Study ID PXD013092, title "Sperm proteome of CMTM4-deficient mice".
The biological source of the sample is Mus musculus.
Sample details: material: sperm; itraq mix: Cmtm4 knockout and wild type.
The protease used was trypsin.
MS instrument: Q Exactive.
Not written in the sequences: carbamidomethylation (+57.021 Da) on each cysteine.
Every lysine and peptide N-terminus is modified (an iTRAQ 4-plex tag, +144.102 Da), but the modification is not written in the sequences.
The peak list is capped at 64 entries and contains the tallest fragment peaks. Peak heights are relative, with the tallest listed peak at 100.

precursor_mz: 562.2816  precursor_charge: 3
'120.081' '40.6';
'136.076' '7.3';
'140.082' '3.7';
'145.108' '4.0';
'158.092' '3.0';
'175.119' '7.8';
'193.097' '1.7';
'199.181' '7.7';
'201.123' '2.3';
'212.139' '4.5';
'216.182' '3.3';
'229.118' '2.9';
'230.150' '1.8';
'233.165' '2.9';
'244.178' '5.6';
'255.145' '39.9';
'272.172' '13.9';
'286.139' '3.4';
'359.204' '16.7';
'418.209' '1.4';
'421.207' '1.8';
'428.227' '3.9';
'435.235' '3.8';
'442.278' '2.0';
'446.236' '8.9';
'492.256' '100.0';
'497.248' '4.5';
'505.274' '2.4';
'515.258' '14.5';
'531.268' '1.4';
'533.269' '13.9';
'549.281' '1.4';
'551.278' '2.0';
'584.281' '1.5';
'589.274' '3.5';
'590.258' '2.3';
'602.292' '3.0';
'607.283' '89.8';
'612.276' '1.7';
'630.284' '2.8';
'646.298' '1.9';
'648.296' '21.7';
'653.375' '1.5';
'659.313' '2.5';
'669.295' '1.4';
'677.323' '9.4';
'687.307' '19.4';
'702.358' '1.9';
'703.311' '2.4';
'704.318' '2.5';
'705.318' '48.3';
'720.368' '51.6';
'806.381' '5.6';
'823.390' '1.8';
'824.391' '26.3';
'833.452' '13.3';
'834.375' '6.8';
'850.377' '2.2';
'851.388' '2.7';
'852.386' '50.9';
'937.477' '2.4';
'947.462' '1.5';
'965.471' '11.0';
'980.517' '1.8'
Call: VDSSN(deam)GFLIDGYPR (99%)
Formula: C72[13C]3H113N18[15N]O25; Explained intensity: 91%; Cleavages seen: 13 of 13; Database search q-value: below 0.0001; Protein: Adenylate kinase isoenzyme 1 (Ak1, Q9R0Y5); Organism: Mus musculus; Precursor neutral mass: 1683.823 Da; Stretches of unproven order: none
Ions assigned: y4 492.256 | y5 607.283 | y6 720.368 | b7 852.386 | b6 705.318 | F immonium 120.081 | y2-NH3 255.145 | a7 824.391 | b5 648.296 | b6-H2O 687.307 | b2 359.204 | b4-H2O 515.258 | b4 533.269 | y2 272.172 | y7 833.452 | b8 965.471 | a6 677.323 | b3 446.236 | y1 175.119 | Y immonium 136.076 | b7-H2O 834.375 | b1 244.178 | tag ion 145.108 | b3-H2O 428.227 | y3 435.235 | y5-H2O 589.274 | internal-IDG 286.139 | a1 216.182 | y1-NH3 158.092 | internal-ID 229.118 | b5-H2O 630.284 | a4 505.274 | a8 937.477 | internal-ID-CO 201.123 | y5-NH3 590.258 | y6-H2O 702.358 | y8 980.517 | b8-H2O 947.462 | y3-NH3 418.209